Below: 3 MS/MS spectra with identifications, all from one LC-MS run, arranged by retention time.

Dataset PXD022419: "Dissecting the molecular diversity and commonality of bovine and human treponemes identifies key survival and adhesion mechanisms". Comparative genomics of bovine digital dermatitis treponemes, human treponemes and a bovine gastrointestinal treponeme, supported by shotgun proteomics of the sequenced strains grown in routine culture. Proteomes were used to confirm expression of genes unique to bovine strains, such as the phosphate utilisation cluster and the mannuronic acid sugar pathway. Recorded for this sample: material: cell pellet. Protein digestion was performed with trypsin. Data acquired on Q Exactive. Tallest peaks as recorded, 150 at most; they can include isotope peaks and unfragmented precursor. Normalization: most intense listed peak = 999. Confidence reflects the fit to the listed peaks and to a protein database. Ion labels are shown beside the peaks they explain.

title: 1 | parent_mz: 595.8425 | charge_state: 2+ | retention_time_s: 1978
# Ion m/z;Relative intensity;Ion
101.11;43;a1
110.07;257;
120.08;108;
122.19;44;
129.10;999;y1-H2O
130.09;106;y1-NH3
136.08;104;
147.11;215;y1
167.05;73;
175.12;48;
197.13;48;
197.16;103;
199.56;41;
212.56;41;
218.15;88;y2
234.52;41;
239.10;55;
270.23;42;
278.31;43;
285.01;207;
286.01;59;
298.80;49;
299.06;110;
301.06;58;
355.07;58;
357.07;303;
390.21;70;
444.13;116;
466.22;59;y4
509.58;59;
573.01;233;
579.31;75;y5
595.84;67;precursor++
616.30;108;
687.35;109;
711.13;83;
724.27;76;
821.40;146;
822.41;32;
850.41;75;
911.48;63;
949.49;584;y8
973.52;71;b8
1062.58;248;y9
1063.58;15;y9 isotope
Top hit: KIIQELPEAK and a sodium ion in place of a proton (+21.982 Da), position not fixed by the fragments
Match confidence: probable, 90%
Observed mass: 1189.670 Da

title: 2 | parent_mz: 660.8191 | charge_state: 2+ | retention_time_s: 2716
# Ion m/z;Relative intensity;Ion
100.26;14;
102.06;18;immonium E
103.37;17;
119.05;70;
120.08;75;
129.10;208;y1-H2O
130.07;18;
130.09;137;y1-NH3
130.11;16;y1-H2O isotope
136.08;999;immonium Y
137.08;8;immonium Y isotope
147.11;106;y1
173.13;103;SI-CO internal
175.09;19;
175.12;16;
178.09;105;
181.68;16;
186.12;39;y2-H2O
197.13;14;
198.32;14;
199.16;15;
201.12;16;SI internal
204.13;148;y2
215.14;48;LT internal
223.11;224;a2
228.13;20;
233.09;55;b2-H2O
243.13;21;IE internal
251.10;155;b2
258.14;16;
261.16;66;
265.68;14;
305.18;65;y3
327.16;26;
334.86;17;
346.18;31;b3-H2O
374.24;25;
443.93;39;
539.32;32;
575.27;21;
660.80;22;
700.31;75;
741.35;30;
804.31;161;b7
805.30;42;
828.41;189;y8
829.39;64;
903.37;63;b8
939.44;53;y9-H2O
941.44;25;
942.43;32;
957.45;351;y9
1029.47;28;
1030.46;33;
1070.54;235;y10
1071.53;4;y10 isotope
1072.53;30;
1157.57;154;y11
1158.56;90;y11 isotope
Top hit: YSIESSDVLTGK + a sodium ion in place of a proton (+21.982 Da) (site open)
Match confidence: probable, 90%
Observed mass: 1319.624 Da

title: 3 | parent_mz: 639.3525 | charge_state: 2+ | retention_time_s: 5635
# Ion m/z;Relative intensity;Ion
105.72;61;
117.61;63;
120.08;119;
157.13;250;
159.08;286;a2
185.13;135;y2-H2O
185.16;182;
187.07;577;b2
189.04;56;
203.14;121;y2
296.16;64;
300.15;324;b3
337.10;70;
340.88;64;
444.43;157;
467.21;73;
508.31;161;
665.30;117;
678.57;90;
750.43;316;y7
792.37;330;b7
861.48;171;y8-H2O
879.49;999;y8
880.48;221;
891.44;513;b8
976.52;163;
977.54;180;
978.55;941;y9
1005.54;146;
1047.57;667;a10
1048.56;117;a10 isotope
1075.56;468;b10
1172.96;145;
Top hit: DALVEIEVIALA and a sodium ion in place of a proton (+21.982 Da), position not fixed by the fragments
Match confidence: probable, 90%
Observed mass: 1276.690 Da